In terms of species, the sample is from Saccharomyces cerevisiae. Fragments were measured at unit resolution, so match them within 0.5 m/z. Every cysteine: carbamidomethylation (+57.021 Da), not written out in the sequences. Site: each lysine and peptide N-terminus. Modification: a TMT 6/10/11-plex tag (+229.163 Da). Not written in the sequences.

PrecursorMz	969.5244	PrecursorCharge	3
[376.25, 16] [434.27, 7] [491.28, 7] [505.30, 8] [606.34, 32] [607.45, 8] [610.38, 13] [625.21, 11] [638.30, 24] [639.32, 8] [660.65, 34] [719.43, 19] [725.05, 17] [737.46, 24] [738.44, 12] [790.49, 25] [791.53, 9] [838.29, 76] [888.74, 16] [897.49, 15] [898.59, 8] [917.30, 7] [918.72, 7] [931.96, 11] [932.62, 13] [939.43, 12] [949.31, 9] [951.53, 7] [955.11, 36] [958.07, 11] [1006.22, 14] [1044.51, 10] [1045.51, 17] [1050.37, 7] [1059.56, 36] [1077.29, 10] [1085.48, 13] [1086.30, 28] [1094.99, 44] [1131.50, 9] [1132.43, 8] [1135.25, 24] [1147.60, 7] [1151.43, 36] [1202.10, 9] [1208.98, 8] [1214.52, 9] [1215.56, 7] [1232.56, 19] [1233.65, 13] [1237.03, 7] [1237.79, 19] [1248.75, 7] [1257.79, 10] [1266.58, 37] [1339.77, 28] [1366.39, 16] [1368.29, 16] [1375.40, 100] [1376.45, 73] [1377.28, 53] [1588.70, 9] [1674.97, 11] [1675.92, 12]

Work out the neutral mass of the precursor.
With 1.00728 as the proton mass, (m/z − 1.00728) × 3 = 2905.551 Da.

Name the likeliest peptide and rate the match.
1) GFGFVCFSTPEEATKAITEK - high

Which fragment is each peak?
- 376.25: y1
- 434.27: b2
- 491.28: b3
- 505.30: y2
- 606.34: y3
- 607.45: y3 isotope
- 610.38: a4
- 638.30: b4
- 639.32: b4 isotope
- 660.65: y8++
- 719.43: y4
- 725.05: y9++
- 737.46: b5
- 738.44: b5 isotope
- 790.49: y5
- 791.53: y5 isotope
- 838.29: y11++
- 888.74: y12++
- 897.49: b6
- 898.59: b6 isotope
- 931.96: y13++
- 1044.51: b7
- 1085.48: y15++ or b16-H2O++
- 1094.99: b16++
- 1131.50: b8
- 1132.43: b8 isotope
- 1135.25: y16++
- 1147.60: y6
- 1151.43: b17++
- 1202.10: b18++
- 1208.98: y17++
- 1214.52: b9-H2O
- 1215.56: b9-H2O isotope
- 1232.56: b9
- 1233.65: b9 isotope
- 1237.03: y18++
- 1248.75: y7
- 1266.58: b19++
- 1674.97: y11
- 1675.92: y11 isotope

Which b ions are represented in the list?
b2, b3, b4, b5, b6, b7, b8, b9, b16, b17, b18 and b19.

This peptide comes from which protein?
Polyadenylate-binding protein, cytoplasmic and nuclear (PAB1, P04147), residues 363 to 382.

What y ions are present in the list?
y1, y2, y3, y4, y5, y6, y7, y8, y9, y11, y12, y13, y16, y17 and y18.

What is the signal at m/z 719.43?
m/z 719.43 is due to y4, that is, the last 4 residues (ITEK), charge 1+.